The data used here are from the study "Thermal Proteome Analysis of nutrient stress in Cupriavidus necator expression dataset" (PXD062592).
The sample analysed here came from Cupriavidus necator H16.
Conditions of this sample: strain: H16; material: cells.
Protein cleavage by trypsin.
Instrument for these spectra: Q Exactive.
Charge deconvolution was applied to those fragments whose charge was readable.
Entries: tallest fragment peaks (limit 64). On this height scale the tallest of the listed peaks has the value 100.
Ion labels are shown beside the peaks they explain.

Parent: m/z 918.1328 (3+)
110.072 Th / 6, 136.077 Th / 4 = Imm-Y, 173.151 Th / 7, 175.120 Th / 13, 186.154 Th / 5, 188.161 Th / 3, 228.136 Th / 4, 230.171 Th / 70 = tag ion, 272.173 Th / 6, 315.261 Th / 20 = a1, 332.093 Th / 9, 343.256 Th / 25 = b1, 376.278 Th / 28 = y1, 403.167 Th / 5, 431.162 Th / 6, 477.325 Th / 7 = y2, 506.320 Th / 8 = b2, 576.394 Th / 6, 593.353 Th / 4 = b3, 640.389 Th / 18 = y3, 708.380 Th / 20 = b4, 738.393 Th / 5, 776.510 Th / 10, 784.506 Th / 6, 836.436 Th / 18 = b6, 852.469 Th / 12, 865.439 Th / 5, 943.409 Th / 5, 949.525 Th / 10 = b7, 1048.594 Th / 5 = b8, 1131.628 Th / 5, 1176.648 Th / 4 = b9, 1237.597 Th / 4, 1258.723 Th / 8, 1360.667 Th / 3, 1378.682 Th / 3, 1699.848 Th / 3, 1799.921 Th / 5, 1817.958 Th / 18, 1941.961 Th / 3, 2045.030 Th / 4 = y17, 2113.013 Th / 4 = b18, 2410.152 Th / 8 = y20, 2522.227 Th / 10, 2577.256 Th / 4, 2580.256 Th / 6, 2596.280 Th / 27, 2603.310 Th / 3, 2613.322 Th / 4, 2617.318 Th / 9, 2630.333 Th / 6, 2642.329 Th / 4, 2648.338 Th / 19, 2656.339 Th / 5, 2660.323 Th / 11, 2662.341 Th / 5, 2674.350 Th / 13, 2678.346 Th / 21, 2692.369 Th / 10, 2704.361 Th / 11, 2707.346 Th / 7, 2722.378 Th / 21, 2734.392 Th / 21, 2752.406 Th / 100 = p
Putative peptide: [TMT6plex]-IYSDAGIVQISPSSTNPDYTK[TMT6plex] plus a potassium ion in place of a proton (+37.956 Da), site not determined, fairly confident
From protein: ABC-type transporter, periplasmic component: HAAT family (livK2, Q0K7B6)
Protein positions: 138-158